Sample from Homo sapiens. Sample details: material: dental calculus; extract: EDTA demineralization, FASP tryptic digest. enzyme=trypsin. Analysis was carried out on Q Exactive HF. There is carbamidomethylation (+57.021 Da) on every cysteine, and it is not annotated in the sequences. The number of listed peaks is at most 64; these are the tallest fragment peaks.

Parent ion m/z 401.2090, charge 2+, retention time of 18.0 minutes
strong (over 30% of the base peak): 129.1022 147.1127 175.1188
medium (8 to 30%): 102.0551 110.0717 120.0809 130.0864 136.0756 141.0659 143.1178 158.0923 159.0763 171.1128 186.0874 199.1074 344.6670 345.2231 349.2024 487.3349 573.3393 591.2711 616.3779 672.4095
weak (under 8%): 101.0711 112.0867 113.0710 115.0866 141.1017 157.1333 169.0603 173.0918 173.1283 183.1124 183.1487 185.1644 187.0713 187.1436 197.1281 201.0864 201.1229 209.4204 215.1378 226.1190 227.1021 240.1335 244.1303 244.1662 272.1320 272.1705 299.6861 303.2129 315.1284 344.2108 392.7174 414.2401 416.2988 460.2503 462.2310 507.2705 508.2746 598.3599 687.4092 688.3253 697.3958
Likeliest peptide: IPEATN(deam)R (prob. 95%)
Modifications: deamidation on N6
Elemental formula: C33H56N10O13
Calculated mass: 800.4028 Da
Precursor mass error: +0.8 ppm
Bond coverage: 4 of 6
Protein's organism: Homo sapiens
Residues the ladder does not order: A4-N6
Interpreted peaks:
| m/z | ion |
|---|---|
| 175.12 | y1+ |
| 158.09 | y1-NH3+ |
| 344.67 | y6++ |
| 102.06 | imm E |
| 591.27 | y5+ |
| 112.09 | imm R-NH3 |
| 462.23 | y4+ |
| 688.33 | y6+ |
| 183.15 | a2+ |